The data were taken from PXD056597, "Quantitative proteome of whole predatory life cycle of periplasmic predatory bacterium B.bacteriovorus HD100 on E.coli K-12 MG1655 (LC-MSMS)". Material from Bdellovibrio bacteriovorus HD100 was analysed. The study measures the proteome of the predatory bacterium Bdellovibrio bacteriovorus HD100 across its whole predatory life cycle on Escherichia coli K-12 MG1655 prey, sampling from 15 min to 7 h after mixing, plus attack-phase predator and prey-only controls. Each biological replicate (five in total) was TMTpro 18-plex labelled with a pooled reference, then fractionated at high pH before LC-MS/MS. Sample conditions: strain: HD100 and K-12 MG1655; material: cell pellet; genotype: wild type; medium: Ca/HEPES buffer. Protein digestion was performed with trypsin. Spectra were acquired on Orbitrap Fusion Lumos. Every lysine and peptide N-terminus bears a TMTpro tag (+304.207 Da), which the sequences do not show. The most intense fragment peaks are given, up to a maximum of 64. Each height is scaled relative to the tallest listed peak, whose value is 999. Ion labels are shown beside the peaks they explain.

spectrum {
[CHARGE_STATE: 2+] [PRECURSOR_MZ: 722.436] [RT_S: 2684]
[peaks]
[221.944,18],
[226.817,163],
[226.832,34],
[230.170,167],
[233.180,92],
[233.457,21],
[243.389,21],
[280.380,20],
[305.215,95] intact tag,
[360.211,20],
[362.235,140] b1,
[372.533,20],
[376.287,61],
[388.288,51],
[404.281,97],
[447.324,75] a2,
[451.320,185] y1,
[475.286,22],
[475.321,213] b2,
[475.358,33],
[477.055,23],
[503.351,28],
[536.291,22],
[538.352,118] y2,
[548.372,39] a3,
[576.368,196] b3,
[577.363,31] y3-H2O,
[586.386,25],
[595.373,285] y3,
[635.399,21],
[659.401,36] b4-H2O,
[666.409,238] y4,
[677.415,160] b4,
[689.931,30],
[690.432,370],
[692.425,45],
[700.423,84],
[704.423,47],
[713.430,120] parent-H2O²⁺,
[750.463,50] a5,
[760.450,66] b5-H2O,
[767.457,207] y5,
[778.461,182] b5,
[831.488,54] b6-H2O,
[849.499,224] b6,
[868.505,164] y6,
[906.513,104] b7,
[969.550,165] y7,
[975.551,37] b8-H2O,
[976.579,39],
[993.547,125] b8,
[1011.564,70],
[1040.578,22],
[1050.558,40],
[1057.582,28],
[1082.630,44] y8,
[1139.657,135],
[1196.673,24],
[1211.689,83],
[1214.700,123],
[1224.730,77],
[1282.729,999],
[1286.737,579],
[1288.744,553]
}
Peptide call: GLTTTAGSK - high, 99%
Modified residues: only the fixed ones
Molecular formula: C50[13C]14H112N12[15N]4O20
Share of listed intensity explained: 44%
Cleavages seen: 8 of 8
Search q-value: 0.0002
Organism: Bdellovibrio bacteriovorus
Measured neutral mass: 1442.857 Da
Residues the ladder does not order: none